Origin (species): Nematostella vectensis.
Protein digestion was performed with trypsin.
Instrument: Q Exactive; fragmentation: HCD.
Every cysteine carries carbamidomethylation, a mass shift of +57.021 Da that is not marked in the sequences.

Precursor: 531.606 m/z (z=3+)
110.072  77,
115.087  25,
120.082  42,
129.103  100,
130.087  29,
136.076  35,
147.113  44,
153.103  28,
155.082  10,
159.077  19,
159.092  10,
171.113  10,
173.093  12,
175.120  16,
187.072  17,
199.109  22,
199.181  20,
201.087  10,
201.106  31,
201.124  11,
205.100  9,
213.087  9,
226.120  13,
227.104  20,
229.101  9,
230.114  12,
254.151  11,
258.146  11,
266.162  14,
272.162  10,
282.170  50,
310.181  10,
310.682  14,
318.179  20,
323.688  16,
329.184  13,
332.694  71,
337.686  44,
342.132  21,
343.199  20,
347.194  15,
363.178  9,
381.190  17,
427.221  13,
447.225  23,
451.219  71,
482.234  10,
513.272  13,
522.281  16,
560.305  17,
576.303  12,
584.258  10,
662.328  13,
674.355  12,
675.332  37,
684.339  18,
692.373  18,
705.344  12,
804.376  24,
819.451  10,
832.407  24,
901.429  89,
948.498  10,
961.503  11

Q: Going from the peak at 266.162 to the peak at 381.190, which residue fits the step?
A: The residue mass of aspartate (D) is 115.027, which matches the gap of 115.028.

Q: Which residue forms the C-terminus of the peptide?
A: That is lysine (K).

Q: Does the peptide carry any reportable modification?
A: No, none.

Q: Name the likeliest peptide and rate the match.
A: HKDPLTPEDIEGNK
Match probability: 0.99

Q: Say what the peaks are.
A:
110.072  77 Imm-H,
115.087  25 unassigned,
120.082  42 unassigned,
129.103  100 y1-H2O,
130.087  29 y1-NH3,
136.076  35 unassigned,
147.113  44 y1,
153.103  28 unassigned,
155.082  10 unassigned,
159.077  19 unassigned,
159.092  10 unassigned,
171.113  10 unassigned,
173.093  12 unassigned,
175.120  16 unassigned,
187.072  17 unassigned,
199.109  22 unassigned,
199.181  20 unassigned,
201.087  10 unassigned,
201.106  31 unassigned,
201.124  11 unassigned,
205.100  9 unassigned,
213.087  9 unassigned,
226.120  13 unassigned,
227.104  20 unassigned,
229.101  9 unassigned,
230.114  12 unassigned,
254.151  11 unassigned,
258.146  11 unassigned,
266.162  14 b2,
272.162  10 unassigned,
282.170  50 unassigned,
310.181  10 unassigned,
310.682  14 unassigned,
318.179  20 y3,
323.688  16 unassigned,
329.184  13 unassigned,
332.694  71 unassigned,
337.686  44 b6-H2O(2+),
342.132  21 PED internal,
343.199  20 unassigned,
347.194  15 unassigned,
363.178  9 b3-H2O,
381.190  17 b3,
427.221  13 DPLT internal,
447.225  23 y4,
451.219  71 y8(2+),
482.234  10 unassigned,
513.272  13 unassigned,
522.281  16 unassigned,
560.305  17 y5,
576.303  12 unassigned,
584.258  10 PEDIE internal,
662.328  13 unassigned,
674.355  12 unassigned,
675.332  37 y6,
684.339  18 unassigned,
692.373  18 b6,
705.344  12 unassigned,
804.376  24 y7,
819.451  10 unassigned,
832.407  24 unassigned,
901.429  89 y8,
948.498  10 unassigned,
961.503  11 unassigned

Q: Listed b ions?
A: b2, b3 and b6.

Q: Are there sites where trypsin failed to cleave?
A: Total missed: 1 (after K2).

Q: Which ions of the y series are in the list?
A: y1, y3, y4, y5, y6, y7 and y8.

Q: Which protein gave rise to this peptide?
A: Uncharacterized protein (NEMVEDRAFT_v1g177334, A7RFX6), residues 20 to 33; it is shared, with other genes numbering 1.